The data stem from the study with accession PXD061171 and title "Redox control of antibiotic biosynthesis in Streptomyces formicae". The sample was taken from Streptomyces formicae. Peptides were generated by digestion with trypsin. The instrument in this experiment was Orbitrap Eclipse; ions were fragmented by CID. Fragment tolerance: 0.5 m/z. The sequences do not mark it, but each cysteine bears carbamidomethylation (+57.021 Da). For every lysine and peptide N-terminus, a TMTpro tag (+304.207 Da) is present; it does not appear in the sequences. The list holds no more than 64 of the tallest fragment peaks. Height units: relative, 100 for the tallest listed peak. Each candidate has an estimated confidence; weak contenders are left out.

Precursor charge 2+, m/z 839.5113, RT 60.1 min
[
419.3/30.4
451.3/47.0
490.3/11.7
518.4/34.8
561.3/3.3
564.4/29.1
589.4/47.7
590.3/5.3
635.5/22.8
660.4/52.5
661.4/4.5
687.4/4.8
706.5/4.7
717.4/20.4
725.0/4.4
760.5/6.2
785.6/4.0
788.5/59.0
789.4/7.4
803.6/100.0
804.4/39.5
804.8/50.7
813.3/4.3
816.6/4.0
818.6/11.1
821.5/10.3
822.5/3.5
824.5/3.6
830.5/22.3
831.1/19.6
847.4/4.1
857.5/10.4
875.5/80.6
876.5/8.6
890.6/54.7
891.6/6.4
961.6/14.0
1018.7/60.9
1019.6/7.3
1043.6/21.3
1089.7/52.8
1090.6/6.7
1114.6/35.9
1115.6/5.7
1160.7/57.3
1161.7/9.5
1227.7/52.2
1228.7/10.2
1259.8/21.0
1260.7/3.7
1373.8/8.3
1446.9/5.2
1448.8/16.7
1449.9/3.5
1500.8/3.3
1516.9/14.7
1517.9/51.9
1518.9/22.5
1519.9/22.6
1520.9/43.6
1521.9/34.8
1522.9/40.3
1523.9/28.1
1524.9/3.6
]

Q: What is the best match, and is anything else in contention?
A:
1. NVAAGASPAALK, probability 99%

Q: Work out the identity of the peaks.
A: {"y1": 451.3, "y2": 564.4, "y3": 635.5, "y4": 706.5, "y5": 803.6, "y6": 890.6, "y7": 961.6, "y8": 1018.7, "y9": 1089.7, "y10": 1160.7, "y11": 1259.8, "b1": 419.3, "b2": 518.4, "b3": 589.4, "b4": 660.4, "b5": 717.4, "b6": 788.5, "b7": 875.5, "b9": 1043.6, "b10": 1114.6, "b11": 1227.7, "y5-18": 785.6, "b7-18": 857.5, "a2": 490.3, "a3": 561.3, "a6": 760.5, "a7": 847.4, "precursor-18^2+": 830.5, "b3 M+1": 590.3, "b4 M+1": 661.4, "b6 M+1": 789.4, "y5 M+1": 804.4, "b7 M+1": 876.5, "y6 M+1": 891.6, "y8 M+1": 1019.6, "y9 M+1": 1090.6, "b10 M+1": 1115.6, "y10 M+1": 1161.7, "b11 M+1": 1228.7, "y11 M+1": 1260.7}